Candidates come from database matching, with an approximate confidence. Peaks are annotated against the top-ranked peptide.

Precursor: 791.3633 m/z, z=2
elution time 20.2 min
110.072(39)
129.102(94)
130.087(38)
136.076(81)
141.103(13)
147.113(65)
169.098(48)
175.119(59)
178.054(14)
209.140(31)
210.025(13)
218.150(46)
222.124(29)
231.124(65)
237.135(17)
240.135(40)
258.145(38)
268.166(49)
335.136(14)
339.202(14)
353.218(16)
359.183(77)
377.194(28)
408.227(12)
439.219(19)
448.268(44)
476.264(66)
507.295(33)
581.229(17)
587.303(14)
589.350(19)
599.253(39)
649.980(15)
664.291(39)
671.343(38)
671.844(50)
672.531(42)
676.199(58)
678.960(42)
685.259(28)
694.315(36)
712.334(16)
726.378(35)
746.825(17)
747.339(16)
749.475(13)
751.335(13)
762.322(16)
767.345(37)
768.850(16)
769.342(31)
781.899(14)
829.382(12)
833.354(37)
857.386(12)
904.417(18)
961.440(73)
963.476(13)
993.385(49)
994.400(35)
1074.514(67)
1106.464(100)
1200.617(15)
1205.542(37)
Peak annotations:
y1+ +K 147.11
y3+ +YE 439.22
y4+ +C(cam) 599.25
y5+ +Y 762.32
y6+ +A 833.35
y7+ +C(cam) 993.39
y8+ +L 1106.46
y9+ +V 1205.54
b2+ +(pyro)-QK 240.14
b3+ +H 377.19
b4+ +V 476.26
b5+ +L 589.35
y1-H2O+ 129.10
y1-NH3+ 130.09
y2-H2O+ 258.15
y4-H2O+ 581.23
b2-H2O+ 222.12
b3-H2O+ 359.18
a4+ 448.27
imm(H) 110.07
imm(Y) 136.08
Best match: (pyro)-QKHVLC(cam)AYC(cam)YEK - confident, 99%
PTMs: cyclisation to pyroglutamate on the N-terminus, carbamidomethylation on C6 and carbamidomethylation on C9
Elemental formula: C70H104N18O20S2
Calculated mass: 1580.7116 Da
Precursor mass error: +0.3 ppm
Intensity explained: 44%
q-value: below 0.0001
Protein match: Large ribosomal subunit protein bL32m (MRPL32, Q9BYC8)
Location: 118-129
Protein's organism: Homo sapiens

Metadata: The sample was taken from Homo sapiens. The sample: strain: HEK293T; material: cells; treatment: paclitaxel (mitotic arrest); time: mitosis; medium: DMEM with 10% fetal bovine serum; extract: anti-FLAG immunoprecipitation, in-gel digest. Enzyme used for proteolysis: trypsin. Peptides were fragmented with HCD and the spectra were recorded on Q Exactive HF.